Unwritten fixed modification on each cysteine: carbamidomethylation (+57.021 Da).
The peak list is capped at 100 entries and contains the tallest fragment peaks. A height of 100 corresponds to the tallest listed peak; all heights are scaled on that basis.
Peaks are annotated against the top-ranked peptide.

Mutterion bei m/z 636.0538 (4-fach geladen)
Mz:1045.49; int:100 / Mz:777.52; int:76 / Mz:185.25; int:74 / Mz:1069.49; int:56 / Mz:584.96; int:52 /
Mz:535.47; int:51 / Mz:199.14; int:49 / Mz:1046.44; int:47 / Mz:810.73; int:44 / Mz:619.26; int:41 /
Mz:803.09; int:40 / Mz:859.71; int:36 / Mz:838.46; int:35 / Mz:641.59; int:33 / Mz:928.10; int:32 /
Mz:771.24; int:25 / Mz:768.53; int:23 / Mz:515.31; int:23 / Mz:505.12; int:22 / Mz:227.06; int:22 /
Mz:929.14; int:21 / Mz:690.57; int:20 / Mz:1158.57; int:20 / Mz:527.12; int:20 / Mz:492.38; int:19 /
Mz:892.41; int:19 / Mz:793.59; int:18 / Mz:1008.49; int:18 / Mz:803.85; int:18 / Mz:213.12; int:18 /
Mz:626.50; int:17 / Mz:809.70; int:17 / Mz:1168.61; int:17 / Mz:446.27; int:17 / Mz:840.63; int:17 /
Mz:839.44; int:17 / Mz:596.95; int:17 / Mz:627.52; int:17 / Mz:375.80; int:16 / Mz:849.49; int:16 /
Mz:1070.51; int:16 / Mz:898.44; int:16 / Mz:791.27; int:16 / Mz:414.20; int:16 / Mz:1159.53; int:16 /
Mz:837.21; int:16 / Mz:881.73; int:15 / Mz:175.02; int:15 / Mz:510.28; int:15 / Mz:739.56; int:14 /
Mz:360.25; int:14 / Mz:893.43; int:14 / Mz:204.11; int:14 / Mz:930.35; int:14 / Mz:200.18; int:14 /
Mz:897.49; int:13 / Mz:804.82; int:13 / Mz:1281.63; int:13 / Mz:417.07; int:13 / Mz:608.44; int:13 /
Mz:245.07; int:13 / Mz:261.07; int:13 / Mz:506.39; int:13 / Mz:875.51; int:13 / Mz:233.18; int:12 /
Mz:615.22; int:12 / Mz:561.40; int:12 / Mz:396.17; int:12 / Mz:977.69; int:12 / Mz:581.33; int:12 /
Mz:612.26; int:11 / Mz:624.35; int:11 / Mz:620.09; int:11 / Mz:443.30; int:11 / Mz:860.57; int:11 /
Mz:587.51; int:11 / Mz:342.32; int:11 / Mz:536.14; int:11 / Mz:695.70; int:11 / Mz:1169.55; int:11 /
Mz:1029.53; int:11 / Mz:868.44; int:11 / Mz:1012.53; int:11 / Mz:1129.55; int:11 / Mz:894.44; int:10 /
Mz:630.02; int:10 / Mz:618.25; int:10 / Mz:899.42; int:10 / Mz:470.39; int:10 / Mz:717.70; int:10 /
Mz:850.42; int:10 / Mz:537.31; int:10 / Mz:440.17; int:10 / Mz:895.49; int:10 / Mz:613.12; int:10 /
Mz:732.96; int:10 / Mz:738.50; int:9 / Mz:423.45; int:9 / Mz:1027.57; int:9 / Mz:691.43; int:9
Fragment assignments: 175.02 is y1 +R, 446.27 is y4 +GVD, 561.40 is y5 +D, 791.27 is y7 +DD, 892.41 is y8 +T, 1029.53 is y9 +H, 803.09 is y14++, 859.71 is y15++ +L, 928.10 is y16++ +H, 619.26 is y16+++, 977.69 is y17++ +V, 777.52 is y20+++ +DEM, 213.12 is b2 +LV, 185.25 is a2
Peptide candidates:
* LVDEMVHLGIIEYHTDDDGVDR - very high, 99%
Molecular formula: C109H169N29O39S; Calculated mass: 2540.1853 Da; Precursor mass error: +0.3 ppm; Intensity explained: 21%; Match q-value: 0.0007; Precursor neutral mass: 2540.186 Da; Residues the ladder does not order: L1-V2, D3-M5, G9-Y13, G19-D21

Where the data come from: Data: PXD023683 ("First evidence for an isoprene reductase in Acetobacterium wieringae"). Sample details: organism: enrichment culture (Acetobacterium wieringae and Comamonas sp.); material: cells; medium: H2/bicarbonate minimal medium; treatment: isoprene; time: 10 days. Protease: trypsin. The spectra come from Orbitrap Fusion Lumos, and fragmentation was by HCD. Expect fragment mass errors of up to 0.5 m/z.